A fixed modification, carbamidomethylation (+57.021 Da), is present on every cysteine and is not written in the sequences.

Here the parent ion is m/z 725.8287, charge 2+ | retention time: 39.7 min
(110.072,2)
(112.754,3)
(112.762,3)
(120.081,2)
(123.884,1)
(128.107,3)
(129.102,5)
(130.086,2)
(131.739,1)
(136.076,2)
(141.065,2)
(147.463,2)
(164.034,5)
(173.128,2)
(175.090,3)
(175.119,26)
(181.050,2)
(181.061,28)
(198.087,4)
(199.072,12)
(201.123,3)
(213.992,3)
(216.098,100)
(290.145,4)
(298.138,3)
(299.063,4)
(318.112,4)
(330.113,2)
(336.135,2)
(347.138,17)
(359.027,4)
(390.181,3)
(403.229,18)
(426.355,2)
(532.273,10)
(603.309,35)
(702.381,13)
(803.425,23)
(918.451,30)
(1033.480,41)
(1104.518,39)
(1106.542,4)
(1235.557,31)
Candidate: SQMADDTVAELDR
Confidence: 0.99
Modified residues: none; Backbone bonds with an ion: 11 of 12; Protein: Ribosome-recycling factor, mitochondrial (MRRF, Q96E11); Residues: 239-251; Protein's organism: Homo sapiens; Observed mass: 1449.643 Da
Peaks accounted for:
216.098: b2
1033.480: y9
1104.518: y10
603.309: y5
1235.557: y11
918.451: y8
175.119: y1
803.425: y7
403.229: y3
347.138: b3
702.381: y6
199.072: b2-NH3
532.273: y4
318.112: int(MAD)
290.145: y2
198.087: b2-H2O
201.123: int(TV)
330.113: b3-NH3
173.128: int(TV-CO)

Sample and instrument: The sample was sourced from Homo sapiens. The experiment used HCD for fragmentation.